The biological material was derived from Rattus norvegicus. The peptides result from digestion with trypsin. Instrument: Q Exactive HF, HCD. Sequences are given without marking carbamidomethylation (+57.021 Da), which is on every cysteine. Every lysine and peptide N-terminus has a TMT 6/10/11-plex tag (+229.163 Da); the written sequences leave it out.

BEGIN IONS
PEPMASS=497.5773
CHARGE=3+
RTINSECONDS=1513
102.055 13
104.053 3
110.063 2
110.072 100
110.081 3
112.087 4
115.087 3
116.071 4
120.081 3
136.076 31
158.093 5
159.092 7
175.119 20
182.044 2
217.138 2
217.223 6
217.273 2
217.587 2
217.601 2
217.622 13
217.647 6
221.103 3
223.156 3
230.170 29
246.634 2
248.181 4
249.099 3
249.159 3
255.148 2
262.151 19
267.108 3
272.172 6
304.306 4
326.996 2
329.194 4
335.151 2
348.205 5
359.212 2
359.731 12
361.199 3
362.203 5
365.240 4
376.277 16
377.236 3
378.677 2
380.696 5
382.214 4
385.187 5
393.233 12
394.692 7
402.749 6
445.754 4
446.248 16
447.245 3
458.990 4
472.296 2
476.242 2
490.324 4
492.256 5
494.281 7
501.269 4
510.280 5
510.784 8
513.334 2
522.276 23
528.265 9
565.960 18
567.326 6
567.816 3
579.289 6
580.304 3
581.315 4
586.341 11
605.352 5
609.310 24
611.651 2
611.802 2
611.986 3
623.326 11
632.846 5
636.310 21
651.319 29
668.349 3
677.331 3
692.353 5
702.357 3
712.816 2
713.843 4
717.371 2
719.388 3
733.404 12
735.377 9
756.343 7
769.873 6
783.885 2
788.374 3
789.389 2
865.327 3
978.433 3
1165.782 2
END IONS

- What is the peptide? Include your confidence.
  TDYM[Oxidation]VGSYGPR [0.99]

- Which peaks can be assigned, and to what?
  175.119 y1 +R
272.172 y2 +P
329.194 y3 +G
492.256 y4 +Y
246.634 y4(2+)
579.289 y5 +S
636.310 y6 +G
735.377 y7 +V
446.248 b2 +TD
609.310 b3 +Y
756.343 b4 +M[Oxidation]
158.093 y1-NH3
255.148 y2-NH3
717.371 y7-H2O
581.315 a3
476.242 precursor-CH4SO(3+)
104.053 immonium M
112.087 immonium R-NH3
136.076 immonium Y
230.170 intact tag

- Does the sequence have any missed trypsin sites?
  None present.

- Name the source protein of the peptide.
  Rho GDP-dissociation inhibitor 1 (Arhgdia, Q5XI73), residues 142 to 152.